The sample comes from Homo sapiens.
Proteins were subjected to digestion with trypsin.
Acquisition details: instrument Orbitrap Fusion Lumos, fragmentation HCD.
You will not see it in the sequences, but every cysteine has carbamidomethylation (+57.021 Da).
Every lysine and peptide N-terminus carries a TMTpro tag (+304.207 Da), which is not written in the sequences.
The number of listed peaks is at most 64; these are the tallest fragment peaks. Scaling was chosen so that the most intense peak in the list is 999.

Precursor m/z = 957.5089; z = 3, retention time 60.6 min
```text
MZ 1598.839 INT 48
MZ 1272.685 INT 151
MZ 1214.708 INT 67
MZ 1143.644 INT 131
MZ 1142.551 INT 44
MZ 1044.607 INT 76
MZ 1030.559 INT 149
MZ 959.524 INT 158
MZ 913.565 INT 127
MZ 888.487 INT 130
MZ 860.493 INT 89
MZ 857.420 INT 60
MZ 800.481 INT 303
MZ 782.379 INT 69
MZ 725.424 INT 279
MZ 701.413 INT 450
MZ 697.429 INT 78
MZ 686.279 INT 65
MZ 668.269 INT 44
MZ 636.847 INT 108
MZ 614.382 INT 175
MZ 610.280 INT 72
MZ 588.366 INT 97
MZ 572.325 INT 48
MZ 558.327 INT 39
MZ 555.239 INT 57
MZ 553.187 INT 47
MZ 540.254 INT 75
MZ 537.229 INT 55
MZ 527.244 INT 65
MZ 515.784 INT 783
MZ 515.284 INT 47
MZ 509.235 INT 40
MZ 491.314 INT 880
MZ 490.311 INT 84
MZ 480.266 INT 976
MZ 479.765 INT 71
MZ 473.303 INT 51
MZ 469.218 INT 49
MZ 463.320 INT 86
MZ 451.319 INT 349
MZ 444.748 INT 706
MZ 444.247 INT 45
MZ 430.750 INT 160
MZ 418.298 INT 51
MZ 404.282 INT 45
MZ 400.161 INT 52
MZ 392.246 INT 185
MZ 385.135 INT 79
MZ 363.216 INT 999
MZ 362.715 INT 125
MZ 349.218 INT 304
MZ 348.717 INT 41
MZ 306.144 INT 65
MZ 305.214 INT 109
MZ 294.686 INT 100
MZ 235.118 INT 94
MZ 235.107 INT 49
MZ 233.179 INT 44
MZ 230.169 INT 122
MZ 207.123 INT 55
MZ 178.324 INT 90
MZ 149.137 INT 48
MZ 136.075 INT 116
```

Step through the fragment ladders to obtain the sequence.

The 3+ precursor ion, m/z 957.5089, has neutral mass 2869.505 Da.

y ions: C-terminus first, starting mass water plus a proton (19.018):
y1 451.319: +432.301 = K(+304.21)
y2 614.382: +163.063 = Y
y3 701.413: +87.031 = S
y4 800.481: +99.068 = V
y5 913.565: +113.084 = L/I
y6 1044.607: +131.042 = M
y8 1214.708: +170.101 = possibly A + V, or G + L/I
y? 1598.839: +384.131 = an open gap
From the final y ion to the whole peptide (MH+): 1271.67 = an open gap

In the b series, reading runs from the N-terminus and begins at a proton (1.007):
b1 392.246: +391.239 = S with the terminal +304.21
b2 491.314: +99.068 = V
b3 588.366: +97.052 = P
b4 725.424: +137.058 = H
b5 888.487: +163.063 = Y
b6 959.524: +71.037 = A
b7 1030.559: +71.035 = A
b8 1143.644: +113.085 = L/I
b9 1272.685: +129.041 = E

Putting the steps together: SVPHYAALE<384.131><170.101>MLVSYK. This is not a full sequence. Each L may be isoleucine.

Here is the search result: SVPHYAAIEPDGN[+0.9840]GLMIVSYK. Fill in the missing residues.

384.131 = PDGN[+0.9840] (calculated 384.128)
170.101 = GL (calculated 170.106)
Total: 2869.518 Da calculated, 2869.505 Da from the precursor.

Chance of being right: 95%
Fragment assignments:
- b4++, 363.22
- b6++, 480.27
- b2, 491.31
- b7++, 515.78
- b5++, 444.75
- y3, 701.41
- y1, 451.32
- y4, 800.48
- b4, 725.42
- b1, 392.25
- y2, 614.38
- b6, 959.52
- b9, 1272.69
- b7, 1030.56
- b8, 1143.64
- b5, 888.49
- y5, 913.57
- imm. Y, 136.08
- intact tag, 305.21
- b9++, 636.85
- b3, 588.37
- int(PH), 235.12
- a5, 860.49
- a2, 463.32
- int(PDGN[+0.9840]), 385.14
- a4, 697.43
- y6, 1044.61
- int(PHYAA), 540.25
- y8, 1214.71
- int(YAA), 306.14
- b14++, 857.42
- int(PDGN[+0.9840]GL), 555.24
- int(PH-CO), 207.12
- b2-H2O, 473.30
- int(YA), 235.11
- int(PHYA), 469.22
- b8++, 572.33
- y12, 1598.84